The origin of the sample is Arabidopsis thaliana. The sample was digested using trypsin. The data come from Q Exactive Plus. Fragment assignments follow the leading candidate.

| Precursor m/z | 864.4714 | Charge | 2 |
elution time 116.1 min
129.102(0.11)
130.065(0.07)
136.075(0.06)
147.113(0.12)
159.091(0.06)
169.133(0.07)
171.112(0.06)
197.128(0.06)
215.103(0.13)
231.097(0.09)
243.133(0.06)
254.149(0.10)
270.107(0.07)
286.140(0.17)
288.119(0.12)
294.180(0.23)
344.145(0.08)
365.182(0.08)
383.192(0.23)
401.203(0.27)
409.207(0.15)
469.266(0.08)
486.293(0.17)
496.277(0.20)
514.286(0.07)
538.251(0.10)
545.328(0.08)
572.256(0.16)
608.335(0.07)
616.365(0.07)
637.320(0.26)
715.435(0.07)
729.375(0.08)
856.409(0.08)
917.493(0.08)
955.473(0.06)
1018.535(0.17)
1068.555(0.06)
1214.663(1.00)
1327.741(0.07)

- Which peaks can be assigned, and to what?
  147.113 → y1 +K
545.328 → y5
616.365 → y6 +A
715.435 → y7 +V
917.493 → y9 +SD
1018.535 → y10 +T
1214.663 → y12 +PV
1327.741 → y13 +L
171.112 → b2 +LG
401.203 → b4 +TE
514.286 → b5 +L
129.102 → y1-H2O
254.149 → b3-H2O
383.192 → b4-H2O
496.277 → b5-H2O
486.293 → a5
169.133 → int(PV-CO)
197.128 → int(PV)
215.103 → int(DV)
231.097 → int(TE)
243.133 → int(EL)
270.107 → int(GTE-H2O)
286.140 → int(DVA)
288.119 → int(GTE)

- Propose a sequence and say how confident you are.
    LGTELPVTSDVAGEVLK (prob. 0.99)

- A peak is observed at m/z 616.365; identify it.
  The peak at m/z 616.365 comes from y6, that is, the last 6 residues (AGEVLK), charge 1+.

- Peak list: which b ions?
  b2, b4 and b5.

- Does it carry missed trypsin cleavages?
  No, none.